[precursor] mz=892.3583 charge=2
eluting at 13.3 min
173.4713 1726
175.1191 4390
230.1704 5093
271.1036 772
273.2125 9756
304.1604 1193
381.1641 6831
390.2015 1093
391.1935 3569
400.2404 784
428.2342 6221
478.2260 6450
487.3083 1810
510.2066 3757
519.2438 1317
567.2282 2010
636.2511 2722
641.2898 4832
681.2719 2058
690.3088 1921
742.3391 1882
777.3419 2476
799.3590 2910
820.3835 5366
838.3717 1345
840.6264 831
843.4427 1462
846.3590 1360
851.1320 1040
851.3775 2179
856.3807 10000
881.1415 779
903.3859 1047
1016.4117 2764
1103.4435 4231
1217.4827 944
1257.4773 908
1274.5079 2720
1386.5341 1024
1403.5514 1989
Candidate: (tmt)-C(triox)EGNSC(cam)GGTYSSER (90%)
Monoisotopic mass: 1782.6988 Da
Error: +1.8 ppm
Intensity explained: 61%
Cleavages seen: 13 of 13
Protein: Glucanase (CTHT_0031000, G0S477)
Position in protein: 257-270
Precursor neutral mass: 1782.702 Da
Order not fixed by the main ion series: none
Identified fragments: 175.1191 (y1), 304.1604 (y2), 391.1935 (y3), 478.2260 (y4), 641.2898 (y5), 742.3391 (y6), 799.3590 (y7), 856.3807 (y8), 1016.4117 (y9), 1103.4435 (y10), 1217.4827 (y11), 1274.5079 (y12), 1403.5514 (y13), 381.1641 (b1), 510.2066 (b2), 567.2282 (b3), 681.2719 (b4), 838.3717 (y8-H2O), 1257.4773 (y12-NH3), 1386.5341 (y13-NH3), 230.1704 (cleaved tag)

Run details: The sample material stems from Thermochaetoides thermophila. Protein cleavage by trypsin. Note that the data were acquired on Q Exactive Plus with HCD fragmentation.